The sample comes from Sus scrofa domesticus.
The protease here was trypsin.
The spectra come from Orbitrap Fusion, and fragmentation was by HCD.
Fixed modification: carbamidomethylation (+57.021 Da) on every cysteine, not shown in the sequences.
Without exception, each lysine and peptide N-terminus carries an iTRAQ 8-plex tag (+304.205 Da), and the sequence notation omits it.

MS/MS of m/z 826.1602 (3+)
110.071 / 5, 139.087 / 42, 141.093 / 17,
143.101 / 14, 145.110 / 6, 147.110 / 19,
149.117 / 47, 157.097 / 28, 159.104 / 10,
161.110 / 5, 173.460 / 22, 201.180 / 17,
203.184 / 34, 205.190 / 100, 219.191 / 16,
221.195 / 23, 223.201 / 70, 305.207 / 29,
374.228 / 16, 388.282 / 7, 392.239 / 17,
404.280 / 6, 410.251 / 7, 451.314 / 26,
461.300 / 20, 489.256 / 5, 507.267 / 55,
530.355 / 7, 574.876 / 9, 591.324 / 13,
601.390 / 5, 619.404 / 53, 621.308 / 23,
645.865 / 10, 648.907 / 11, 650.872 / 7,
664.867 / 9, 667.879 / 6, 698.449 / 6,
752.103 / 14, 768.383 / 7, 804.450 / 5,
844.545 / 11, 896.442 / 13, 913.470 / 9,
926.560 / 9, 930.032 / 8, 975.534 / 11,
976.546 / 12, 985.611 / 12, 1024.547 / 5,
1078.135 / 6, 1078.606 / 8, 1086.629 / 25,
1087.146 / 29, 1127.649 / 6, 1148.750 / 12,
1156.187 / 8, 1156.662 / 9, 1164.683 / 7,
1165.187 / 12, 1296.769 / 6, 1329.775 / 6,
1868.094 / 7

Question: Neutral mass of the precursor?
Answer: 2475.459 Da; that is (m/z − 1.00728) times 3.

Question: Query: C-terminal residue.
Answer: Residue: lysine (K).

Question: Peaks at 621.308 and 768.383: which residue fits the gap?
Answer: Delta = 147.075; match: phenylalanine (F) (residue mass 147.068).

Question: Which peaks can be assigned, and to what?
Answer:
- y1 +K, 451.314
- y3 +PA, 619.404
- y5 +PK, 1148.750
- y5++, 574.876
- y9++, 985.611
- b1 +S, 392.239
- b2 +N[+0.9840], 507.267
- b3 +N, 621.308
- b4 +F, 768.383
- b6++ +QK, 664.867
- y3-H2O, 601.390
- b2-H2O, 489.256
- cleaved tag, 305.207

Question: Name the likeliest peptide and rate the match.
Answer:
#1 SN[+0.9840]NFQKPKPAK	99%

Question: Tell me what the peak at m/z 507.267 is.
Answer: It is b2 at m/z 507.267: the first 2 residues (SN), charge 1+.

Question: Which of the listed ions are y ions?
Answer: y1, y3, y5 and y9.